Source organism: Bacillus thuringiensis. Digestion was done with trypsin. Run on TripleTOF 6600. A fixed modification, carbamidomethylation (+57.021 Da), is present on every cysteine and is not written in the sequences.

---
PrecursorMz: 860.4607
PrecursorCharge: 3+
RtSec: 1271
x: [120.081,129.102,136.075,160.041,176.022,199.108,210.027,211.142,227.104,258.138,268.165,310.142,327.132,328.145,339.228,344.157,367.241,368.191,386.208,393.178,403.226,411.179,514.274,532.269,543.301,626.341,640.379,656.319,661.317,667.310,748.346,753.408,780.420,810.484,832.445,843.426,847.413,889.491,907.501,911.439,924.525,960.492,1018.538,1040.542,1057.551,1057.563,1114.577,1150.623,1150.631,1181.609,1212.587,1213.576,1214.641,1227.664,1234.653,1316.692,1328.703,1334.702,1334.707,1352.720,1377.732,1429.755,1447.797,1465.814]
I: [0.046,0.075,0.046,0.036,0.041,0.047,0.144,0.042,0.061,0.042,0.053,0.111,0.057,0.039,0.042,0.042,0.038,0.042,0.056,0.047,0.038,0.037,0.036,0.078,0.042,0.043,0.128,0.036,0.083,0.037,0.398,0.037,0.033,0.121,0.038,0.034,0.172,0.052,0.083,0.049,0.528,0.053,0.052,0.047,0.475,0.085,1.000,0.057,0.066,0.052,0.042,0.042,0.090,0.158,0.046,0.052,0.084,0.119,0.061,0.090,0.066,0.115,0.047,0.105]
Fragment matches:
  1114.58 y10
  924.53 b9
  1057.55 y9
  748.35 y6
  847.41 y7
  1227.66 y11
  640.38 b6
  810.48 b8
  1429.76 y13
  1465.81 b14
  1352.72 b13
  1328.70 y12
  907.50 b9-NH3
  661.32 y5
  532.27 y4
  129.10 y1-H2O
  227.10 PE internal
  1334.71 b13-H2O
  1150.62 b11
  386.21 y3-NH3
  960.49 y8
  268.17 IGP internal
  1447.80 b14-H2O
  199.11 PE-CO internal
  1040.54 y9-NH3
  1234.65 b12-NH3
  626.34 b12 2+
  211.14 PL internal
  403.23 y3
  753.41 b15-NH3 2+
Ranking:
- KLNQGVGLNPETTIGPLVSEEQQK: firm
Modifications: none | Chemical formula: C111H187N31O39 | Order not shown by the fragments: K1-V6, G7-L8, P10-E11, Q22-K24